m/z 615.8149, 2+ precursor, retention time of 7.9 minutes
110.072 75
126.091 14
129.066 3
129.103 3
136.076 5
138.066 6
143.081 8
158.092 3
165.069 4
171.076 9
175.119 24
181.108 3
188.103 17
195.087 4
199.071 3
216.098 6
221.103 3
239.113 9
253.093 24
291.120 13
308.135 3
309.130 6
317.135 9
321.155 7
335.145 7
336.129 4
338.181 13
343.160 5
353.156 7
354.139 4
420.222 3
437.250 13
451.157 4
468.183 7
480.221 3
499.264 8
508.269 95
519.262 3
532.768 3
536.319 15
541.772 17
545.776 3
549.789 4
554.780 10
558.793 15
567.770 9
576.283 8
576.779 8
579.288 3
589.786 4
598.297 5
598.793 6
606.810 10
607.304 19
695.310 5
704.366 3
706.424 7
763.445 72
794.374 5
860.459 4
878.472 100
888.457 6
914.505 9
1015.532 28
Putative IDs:
1. NTHDGK(ac)VVYR: 0.99
Modified residues: acetylation on K6 | Error: -0.0 ppm | Bond coverage: 9 of 9 | Source protein: Alanine dehydrogenase (SCO1773, Q9S227) | Residues: 344-353 | Species: Streptomyces coelicolor | Measured neutral mass: 1229.615 Da | Residues the ladder does not order: none
Peak annotations:
110.072  H immonium
126.091  K(ac)-NH3 immonium
136.076  Y immonium
158.092  y1-NH3
175.119  y1
188.103  a2
199.071  b2-NH3
216.098  b2
221.103  int. TH-H2O
239.113  int. TH
253.093  int. HD
321.155  y2-NH3
335.145  b3-H2O
336.129  b3-NH3
338.181  y2
343.160  int. DGK(ac)
353.156  b3
354.139  int. THD
420.222  y3-NH3
437.250  y3
451.157  b4-NH3
468.183  b4
480.221  int. HDGK(ac)
499.264  y8-H2O++
508.269  y8++
536.319  y4
549.789  y9-H2O++
558.793  y9++
606.810  precursor-H2O++
607.304  precursor-NH3++
695.310  b6
706.424  y5
763.445  y6
794.374  b7
860.459  y7-H2O
878.472  y7
1015.532  y8

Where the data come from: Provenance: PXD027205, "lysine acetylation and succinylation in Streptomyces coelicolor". Biological source: Streptomyces coelicolor. Recorded for this sample: strain: M145; material: mycelium cells; medium: TSB with 50 mM glucose; time: log phase, 2 days. Enzyme used for proteolysis: trypsin. Spectra from Q Exactive HF-X, fragmentation method HCD.